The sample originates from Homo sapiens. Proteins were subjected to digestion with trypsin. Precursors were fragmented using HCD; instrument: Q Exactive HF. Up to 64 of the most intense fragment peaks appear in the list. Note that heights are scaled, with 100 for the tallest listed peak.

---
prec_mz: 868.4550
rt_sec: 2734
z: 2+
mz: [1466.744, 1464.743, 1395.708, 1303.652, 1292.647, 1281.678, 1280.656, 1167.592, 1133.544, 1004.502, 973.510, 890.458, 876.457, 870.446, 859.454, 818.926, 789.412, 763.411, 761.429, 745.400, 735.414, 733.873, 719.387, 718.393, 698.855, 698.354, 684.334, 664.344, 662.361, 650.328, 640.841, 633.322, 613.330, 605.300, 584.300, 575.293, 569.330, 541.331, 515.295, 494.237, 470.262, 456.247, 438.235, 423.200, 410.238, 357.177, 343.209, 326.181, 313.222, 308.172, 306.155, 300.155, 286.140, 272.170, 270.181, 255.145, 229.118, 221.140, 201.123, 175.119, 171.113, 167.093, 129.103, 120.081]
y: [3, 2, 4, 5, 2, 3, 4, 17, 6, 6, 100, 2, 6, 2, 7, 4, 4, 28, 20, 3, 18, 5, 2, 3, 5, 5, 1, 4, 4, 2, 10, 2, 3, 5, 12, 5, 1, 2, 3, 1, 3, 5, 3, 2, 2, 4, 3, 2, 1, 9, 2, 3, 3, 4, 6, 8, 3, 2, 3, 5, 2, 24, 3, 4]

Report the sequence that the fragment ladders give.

With m/z 868.4550 and charge 2+, the precursor has a neutral mass of 1734.895 Da.

y series read C-terminus first; origin at water plus a proton (19.018):
y1 175.119: +156.101 = R
y2 272.170: +97.051 = P
y3 343.209: +71.039 = A
y5 515.295: +172.086 = a gap that may be A + T (this step gives no order)
y6 662.361: +147.066 = F
y7 761.429: +99.068 = V
y8 876.457: +115.028 = D
y9 973.510: +97.053 = P
y10 1167.592: +194.082 = H(+57.02)
y12 1395.708: +228.116 = a gap that may be D + L/I, or E + V (this step gives no order)
y13 1466.744: +71.036 = A
Subtracting the last y ion from MH+: 269.16 = a gap, left open

The b-ion series, read from the N-terminus, with a start of 1.007 (one proton):
b 270.181: +269.174 = a gap that may be L/I + R (this step gives no order)
b 456.247: +186.066 = a gap that may be W, or A + D, or E + G (this step gives no order)
b 569.330: +113.083 = L/I
b 763.411: +194.081 = H(+57.02)
b 1464.743: +701.332 = a gap, left open
End of the b ladder to MH+ - H2O: 253.15 = a gap that may be P + R (this step gives no order)

The complement of y 1395.708 lies 115.05 from b 456.247: D

So far the sequence reads [gap 269.174]ADLH[Carbamidomethyl]PDVF[gap 172.086]APR, with masses in place of the unread parts. L stands for leucine or isoleucine, which have the same mass.

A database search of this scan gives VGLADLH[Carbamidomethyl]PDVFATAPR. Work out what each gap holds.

269.174 Da is VGL, whose residues add up to 269.174.
172.086 Da is AT, whose residues add up to 172.085.
Calculated mass 1734.905 Da; observed 1734.895 Da.

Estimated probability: 0.90
Peak identities:
y1 175.119
y2 272.170
y3 343.209
y5 515.295
y6 662.361
y7 761.429
y8 876.457
y9 973.510
y10 1167.592
y10 2+ 584.300
y11 2+ 640.841
y12 1395.708
y12 2+ 698.354
y13 1466.744
y13 2+ 733.873
y15 2+ 818.926
b3 270.181
b5 456.247
b6 569.330
b7 763.411
b14 1464.743
y2-NH3 255.145
y3-NH3 326.181
y10-H2O 2+ 575.293
b5-H2O 438.235
b7-H2O 745.400
a2 129.103
a6 541.331
a7 735.414
precursor-H2O 2+ 859.454
internal GL 171.113
internal DL-CO 201.123
internal DL 229.118
internal LAD 300.155
internal LH[Carbamidomethyl] 308.172
internal GLAD 357.177
internal DLH[Carbamidomethyl] 423.200
internal ADLH[Carbamidomethyl] 494.237
imm(F) 120.081
y12 2+ 13C 698.855